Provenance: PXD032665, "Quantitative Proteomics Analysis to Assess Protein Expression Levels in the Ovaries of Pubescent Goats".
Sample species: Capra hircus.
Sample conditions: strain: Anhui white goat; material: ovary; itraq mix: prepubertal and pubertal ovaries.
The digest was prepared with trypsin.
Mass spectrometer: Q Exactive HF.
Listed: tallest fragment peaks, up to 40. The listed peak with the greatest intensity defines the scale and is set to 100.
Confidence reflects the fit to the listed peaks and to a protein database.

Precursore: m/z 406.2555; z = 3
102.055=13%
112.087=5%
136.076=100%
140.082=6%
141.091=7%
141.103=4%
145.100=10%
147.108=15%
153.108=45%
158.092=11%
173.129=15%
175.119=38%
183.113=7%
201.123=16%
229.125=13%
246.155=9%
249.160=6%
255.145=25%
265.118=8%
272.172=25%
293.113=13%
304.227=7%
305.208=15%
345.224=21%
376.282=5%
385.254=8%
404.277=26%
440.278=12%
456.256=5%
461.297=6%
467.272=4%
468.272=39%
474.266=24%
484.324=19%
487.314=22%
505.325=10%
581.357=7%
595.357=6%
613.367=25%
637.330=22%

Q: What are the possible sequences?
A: (itraq8)-VTVEVIPR, 99%

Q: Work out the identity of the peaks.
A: {"Imm-E": 102.055, "Imm-R-NH3": 112.087, "y1-NH3": 158.092, "y1": 175.119, "y2-NH3": 255.145, "y2": 272.172, "a1": 376.282, "y3": 385.254, "b1": 404.277, "y4": 484.324, "b2-H2O": 487.314, "b2": 505.325, "y5-H2O": 595.357, "y5": 613.367}

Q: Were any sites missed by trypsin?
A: None present.

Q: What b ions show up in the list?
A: b1 and b2.